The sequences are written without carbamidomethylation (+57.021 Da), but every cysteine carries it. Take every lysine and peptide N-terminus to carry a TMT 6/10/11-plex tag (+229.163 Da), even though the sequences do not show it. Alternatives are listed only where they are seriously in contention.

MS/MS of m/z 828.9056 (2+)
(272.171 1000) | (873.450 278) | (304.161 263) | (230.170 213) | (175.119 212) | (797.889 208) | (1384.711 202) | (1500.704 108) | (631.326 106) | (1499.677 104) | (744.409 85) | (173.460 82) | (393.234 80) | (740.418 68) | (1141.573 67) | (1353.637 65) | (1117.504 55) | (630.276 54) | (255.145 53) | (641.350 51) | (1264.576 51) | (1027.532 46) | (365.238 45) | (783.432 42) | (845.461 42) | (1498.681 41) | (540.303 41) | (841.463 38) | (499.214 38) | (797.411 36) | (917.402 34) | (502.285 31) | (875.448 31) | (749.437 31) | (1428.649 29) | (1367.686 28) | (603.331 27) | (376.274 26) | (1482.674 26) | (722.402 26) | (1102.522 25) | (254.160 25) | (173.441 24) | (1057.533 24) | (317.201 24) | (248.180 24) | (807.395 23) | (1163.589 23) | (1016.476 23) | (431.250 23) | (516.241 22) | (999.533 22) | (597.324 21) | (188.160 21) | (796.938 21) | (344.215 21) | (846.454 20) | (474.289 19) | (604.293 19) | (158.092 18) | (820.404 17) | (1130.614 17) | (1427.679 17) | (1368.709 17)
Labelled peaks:
mz,ion
158.09,y1-NH3
175.12,y1
230.17,cleaved tag
304.16,y2
365.24,a1
393.23,b1
499.21,y4-NH3
516.24,y4
540.30,b2
630.28,y5
641.35,b3
722.40,b4-H2O
740.42,b4
820.40,p-NH3 2+
841.46,b5
917.40,y8
999.53,a7
1016.48,y9
1027.53,b7
1117.50,y10
1141.57,b8
1264.58,y11
1353.64,b10
1482.67,b11
Rank 1: YFTVTGENPDER
Confidence: very strong
Modifications: only the fixed ones; Precursor error: -1.7 ppm; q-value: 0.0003; Stretches of unproven order: G6-E7, P9-D10
Apparently also in the isolation window: SNAELEPSVLDPR [z=2] - y2 272.17, b3 502.29, b4 631.33, b5 744.41, y7 783.43, b6 873.45, b8 1057.53, b11 1384.71

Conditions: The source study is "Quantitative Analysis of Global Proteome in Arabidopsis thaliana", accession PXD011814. Species sampled: Arabidopsis thaliana. Protease for the digest: trypsin. Fragment spectra were generated by HCD and measured on Q Exactive.